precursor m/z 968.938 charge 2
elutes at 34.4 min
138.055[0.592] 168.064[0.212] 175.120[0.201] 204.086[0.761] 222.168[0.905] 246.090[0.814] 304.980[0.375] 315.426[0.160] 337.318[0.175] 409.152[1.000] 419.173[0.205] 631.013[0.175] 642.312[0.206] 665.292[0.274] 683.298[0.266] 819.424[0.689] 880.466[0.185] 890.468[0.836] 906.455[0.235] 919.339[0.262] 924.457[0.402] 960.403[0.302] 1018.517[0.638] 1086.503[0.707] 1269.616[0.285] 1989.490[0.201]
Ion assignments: 175.120 is y(1), 819.424 is y(9), 890.468 is y(10), 1018.517 is y(11), 1269.616 is y(13), 246.090 is b(2), 409.152 is b(3), 919.339 is b(7), 960.403 is p-NH3^2
Candidates:
1. MNYMQNHQAGASAASLSR: probable
Modifications: none
Elemental formula: C78H125N27O27S2
Theoretical neutral mass: 1935.8680 Da
Matched intensity: 45%
Backbone bonds with an ion: 7 of 17
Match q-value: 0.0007
Protein's organism: Mus musculus

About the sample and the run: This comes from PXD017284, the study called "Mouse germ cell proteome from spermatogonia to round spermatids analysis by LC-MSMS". Sample species: Mus musculus. Sample conditions: material: male germ cells; fraction: fraction 4. The protease here was trypsin. The spectra come from Q Exactive HF, and fragmentation was by HCD.